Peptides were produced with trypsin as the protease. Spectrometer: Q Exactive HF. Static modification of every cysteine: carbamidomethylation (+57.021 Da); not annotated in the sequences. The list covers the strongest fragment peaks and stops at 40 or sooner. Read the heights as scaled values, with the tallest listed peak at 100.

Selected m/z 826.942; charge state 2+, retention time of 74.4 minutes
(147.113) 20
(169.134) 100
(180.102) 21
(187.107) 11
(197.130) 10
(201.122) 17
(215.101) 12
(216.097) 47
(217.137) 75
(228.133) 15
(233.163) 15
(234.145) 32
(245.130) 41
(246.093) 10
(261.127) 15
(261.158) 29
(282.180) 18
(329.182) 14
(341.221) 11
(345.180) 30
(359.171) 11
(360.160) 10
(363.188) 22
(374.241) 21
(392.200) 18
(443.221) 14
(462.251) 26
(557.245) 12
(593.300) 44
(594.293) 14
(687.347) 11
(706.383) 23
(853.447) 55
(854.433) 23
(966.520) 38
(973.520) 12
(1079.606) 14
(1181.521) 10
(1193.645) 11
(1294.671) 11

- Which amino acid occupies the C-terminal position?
  The residue is lysine (K).

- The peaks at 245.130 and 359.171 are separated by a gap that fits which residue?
  The residue mass of asparagine (N) is 114.043, which matches the gap of 114.041.

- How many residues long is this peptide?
  It has 14 residues.

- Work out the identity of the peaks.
  147.11: y1
234.15: y2
363.19: y3
462.25: y4
593.30: y5
706.38: y6
853.45: y7
966.52: y8
1079.61: y9
1193.65: y10
245.13: b2
359.17: b3
687.35: b6
345.18: y3-18
557.25: b5-17
217.14: a2
216.10: internal NT
228.13: internal NL
233.16: internal IF-28
261.16: internal IF
329.18: internal TNL
360.16: internal MVE
374.24: internal LIF
392.20: internal FIM
443.22: internal NTNL

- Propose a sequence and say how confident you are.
  LMNTNLIFIMVESK
Assignment confidence: almost certain

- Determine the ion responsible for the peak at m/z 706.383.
  You are looking at y6 at m/z 706.383, which corresponds to the last 6 residues (IMVESK), charge 1+.

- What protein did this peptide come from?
  Voltage-dependent calcium channel subunit alpha-2/delta-1 (CACNA2D1, P54289), residues 1008 to 1021.

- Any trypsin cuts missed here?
  There are none.